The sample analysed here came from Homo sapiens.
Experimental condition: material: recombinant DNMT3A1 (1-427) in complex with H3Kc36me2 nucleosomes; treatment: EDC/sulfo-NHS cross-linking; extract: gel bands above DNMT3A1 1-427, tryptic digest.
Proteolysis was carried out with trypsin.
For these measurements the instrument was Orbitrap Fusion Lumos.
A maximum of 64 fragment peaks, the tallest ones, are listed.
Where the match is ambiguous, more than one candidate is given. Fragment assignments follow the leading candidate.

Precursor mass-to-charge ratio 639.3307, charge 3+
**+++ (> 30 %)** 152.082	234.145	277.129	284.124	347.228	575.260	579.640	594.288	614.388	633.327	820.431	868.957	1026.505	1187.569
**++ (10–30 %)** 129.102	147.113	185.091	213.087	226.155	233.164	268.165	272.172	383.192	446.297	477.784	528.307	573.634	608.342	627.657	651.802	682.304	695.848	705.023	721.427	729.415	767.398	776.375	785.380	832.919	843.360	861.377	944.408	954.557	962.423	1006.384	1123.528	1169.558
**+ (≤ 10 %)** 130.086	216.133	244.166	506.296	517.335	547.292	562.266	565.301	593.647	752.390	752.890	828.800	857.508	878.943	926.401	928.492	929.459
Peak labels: no assignments
Candidate: no reliable match
Precursor neutral mass: 1914.970 Da